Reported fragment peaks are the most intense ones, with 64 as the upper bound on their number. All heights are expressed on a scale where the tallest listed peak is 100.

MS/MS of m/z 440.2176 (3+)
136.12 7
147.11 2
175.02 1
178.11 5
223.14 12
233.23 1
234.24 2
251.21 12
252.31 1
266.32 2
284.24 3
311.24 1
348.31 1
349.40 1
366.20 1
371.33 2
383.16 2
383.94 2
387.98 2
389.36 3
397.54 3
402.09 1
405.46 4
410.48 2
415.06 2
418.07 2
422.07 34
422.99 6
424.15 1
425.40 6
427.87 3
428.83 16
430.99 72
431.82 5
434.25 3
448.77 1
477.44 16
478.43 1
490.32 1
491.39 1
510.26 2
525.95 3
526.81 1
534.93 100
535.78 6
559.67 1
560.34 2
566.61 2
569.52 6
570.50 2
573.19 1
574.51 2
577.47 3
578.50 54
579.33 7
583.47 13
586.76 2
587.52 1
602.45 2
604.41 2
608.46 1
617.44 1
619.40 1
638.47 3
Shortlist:
#1 YSDGSGNQLIHK (confidence 99%)
Precursor error: -0.3 ppm; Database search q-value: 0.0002; Residues the ladder does not order: G4-S5, G6-N7, Q8-K12
Assigned peaks: 638.47 is y5, 477.44 is y9^2+, 534.93 is y10^2+, 578.50 is y11^2+, 251.21 is b2, 510.26 is b5, 223.14 is a2

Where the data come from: Organisms in this study: Bathymodiolus thermophilus and Bathymodiolus azoricus. The sample: material: gill tissue. The digestion used trypsin. Fragment m/z values are accurate only to about 0.5.